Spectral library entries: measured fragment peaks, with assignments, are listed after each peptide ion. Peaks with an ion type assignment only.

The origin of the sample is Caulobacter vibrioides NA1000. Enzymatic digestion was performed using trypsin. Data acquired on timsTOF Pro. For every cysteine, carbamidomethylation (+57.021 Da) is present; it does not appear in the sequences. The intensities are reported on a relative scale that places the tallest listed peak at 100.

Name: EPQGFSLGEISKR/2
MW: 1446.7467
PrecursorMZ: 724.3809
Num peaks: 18
327.163 6 a3
337.149 37 b3-H2O
355.161 5 b3
394.172 47 b4-H2O
430.210 6 PQGF internal
503.330 51 y4
541.238 17 b5-H2O
602.821 60 y11-NH3^2
628.270 10 b6-H2O
632.372 17 y5
659.860 25 y12^2
689.392 100 y6
802.476 37 y7
871.501 9 y8-H2O
889.506 81 y8
1093.601 66 y10
1318.715 55 y12
1447.750 85 precursor
ID confidence: 99%

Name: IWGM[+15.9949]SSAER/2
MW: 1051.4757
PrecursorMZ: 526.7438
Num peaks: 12
272.174 15 a2
300.166 9 b2
357.187 5 b3
461.688 23 y8-NH3^2
462.230 10 y4
517.738 5 precursor-H2O^2
549.263 7 y5
689.322 81 y7-CH4SO
696.290 13 y6
753.317 100 y7
875.403 10 y8-CH4SO
939.397 24 y8
ID confidence: 99%